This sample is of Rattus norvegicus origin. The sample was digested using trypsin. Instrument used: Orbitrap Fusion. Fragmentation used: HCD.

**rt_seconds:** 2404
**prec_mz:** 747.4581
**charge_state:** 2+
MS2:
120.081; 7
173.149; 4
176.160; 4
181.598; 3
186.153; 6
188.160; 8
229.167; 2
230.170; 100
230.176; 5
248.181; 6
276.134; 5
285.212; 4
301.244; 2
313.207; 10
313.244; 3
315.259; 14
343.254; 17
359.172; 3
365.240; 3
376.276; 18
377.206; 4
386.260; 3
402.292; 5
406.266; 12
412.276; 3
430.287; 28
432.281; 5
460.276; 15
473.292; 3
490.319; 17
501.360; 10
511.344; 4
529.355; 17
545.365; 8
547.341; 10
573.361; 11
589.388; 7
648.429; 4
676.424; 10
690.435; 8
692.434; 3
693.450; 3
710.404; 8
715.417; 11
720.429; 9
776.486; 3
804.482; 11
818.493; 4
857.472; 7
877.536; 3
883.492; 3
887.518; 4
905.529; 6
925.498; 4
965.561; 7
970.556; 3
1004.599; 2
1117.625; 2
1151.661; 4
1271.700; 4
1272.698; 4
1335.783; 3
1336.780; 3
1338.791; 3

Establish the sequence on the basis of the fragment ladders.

Since the precursor at m/z 747.4581 has charge 2+, its neutral mass is 1492.902 Da.

With water plus a proton (19.018) as the starting point, the y ladder from the C-terminus reads:
y1 376.276: +357.258 = K(+229.16)
y2 490.319: +114.043 = N
y3 589.388: +99.069 = V
y4 690.435: +101.047 = T
y5 818.493: +128.058 = Q
y6 965.561: +147.068 = F
y8 1151.661: +186.100 = a gap, perhaps S + V
MH+ minus the last y ion: 342.25 = L/I with the terminal +229.16

Starting from a proton (1.007), the b series reads from the N-terminus:
b1 343.254: +342.247 = L/I with the terminal +229.16
b2 430.287: +87.033 = S
b3 529.355: +99.068 = V
b4 676.424: +147.069 = F
b5 804.482: +128.058 = Q
b6 905.529: +101.047 = T
b7 1004.599: +99.070 = V
From the last b ion to the whole peptide (MH+ - H2O): 471.30 = a gap, perhaps K(+229.16) + N

Peptide: (+229.16)-LSVFQTVNK(+229.16) | calculated mass: 1492.902 Da. These steps cannot tell L from I.

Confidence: 99%
Ion assignments: tag ion (230.170), b(2) (430.287), y(1) (376.276), b(3) (529.355), b(1) (343.254), y(2) (490.319), a(1) (315.259), b(5) (804.482), b(4) (676.424), a(3) (501.360), y(4) (690.435), y(6) (965.561), y(3) (589.388), immonium F (120.081), b(6) (905.529), a(2) (402.292), a(4) (648.429), y(5) (818.493), y(8) (1151.661), b(3)-H2O (511.344), b(6)-H2O (887.518), b(2)-H2O (412.276), y(2)-NH3 (473.292), a(5) (776.486), a(6) (877.536), b(7) (1004.599)